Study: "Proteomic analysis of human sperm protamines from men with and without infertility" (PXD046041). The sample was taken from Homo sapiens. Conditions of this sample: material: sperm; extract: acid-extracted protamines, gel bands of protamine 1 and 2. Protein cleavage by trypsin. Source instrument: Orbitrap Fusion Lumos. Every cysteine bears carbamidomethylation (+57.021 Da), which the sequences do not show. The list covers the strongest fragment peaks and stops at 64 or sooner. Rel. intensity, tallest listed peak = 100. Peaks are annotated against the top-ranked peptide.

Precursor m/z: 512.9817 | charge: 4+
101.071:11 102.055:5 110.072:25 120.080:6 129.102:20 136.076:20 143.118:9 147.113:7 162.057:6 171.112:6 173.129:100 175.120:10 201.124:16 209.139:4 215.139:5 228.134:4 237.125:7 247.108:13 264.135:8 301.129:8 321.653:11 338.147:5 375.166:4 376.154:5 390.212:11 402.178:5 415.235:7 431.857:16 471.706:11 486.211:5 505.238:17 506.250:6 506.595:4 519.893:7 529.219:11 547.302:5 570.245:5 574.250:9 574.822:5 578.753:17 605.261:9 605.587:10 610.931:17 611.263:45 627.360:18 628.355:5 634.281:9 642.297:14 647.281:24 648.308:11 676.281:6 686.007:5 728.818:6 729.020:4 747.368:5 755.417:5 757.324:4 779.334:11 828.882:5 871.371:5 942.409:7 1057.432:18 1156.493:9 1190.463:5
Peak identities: 101.071 (imm(Q)), 110.072 (imm(H)), 136.076 (imm(Y)), 173.129 (a2), 175.120 (y1), 201.124 (b2), 301.129 (internal-YH), 321.653 (y5^2), 390.212 (y3), 402.178 (internal-TYH), 431.857 (y11^3), 471.706 (y8^2), 486.211 (y12^3), 505.238 (y4), 519.893 (y13^3), 529.219 (y9^2), 570.245 (y10-NH3^2), 574.250 (y14^3), 578.753 (y10^2), 642.297 (y5), 647.281 (y11^2), 728.818 (y12^2), 757.324 (y6), 779.334 (y13^2), 871.371 (y7), 942.409 (y8), 1057.432 (y9), 1156.493 (y10)
Peptide: SIQYTYHVDANDHDQSR (0.99)
PTMs: none | Calculated mass: 2047.8984 Da | Bond coverage: 14 of 16 | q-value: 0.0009 | Protein: Semenogelin-1 (SEMG1, P04279) | Location: 64-80 | Taxon: Homo sapiens | Precursor neutral mass: 2047.898 Da